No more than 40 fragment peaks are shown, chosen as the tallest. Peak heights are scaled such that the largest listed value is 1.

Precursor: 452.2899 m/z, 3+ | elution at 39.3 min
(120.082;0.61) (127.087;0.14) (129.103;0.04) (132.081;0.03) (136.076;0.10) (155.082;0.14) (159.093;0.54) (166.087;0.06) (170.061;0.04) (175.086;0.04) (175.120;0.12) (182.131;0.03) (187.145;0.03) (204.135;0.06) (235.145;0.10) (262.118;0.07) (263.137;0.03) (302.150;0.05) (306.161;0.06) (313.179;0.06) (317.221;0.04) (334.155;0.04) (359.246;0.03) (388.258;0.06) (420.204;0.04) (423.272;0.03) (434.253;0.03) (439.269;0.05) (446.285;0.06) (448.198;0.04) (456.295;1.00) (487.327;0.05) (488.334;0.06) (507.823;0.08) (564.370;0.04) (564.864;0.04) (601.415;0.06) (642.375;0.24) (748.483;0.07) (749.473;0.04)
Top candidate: unassigned

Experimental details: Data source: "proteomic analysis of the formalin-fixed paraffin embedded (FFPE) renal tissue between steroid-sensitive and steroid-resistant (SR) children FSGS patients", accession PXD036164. Origin (species): Homo sapiens. Conditions of this sample: material: kidney biopsy, formalin-fixed paraffin-embedded; clinical group: focal segmental glomerulosclerosis (children). Protein cleavage by trypsin. Peptides were fragmented with HCD and the spectra were recorded on Q Exactive HF.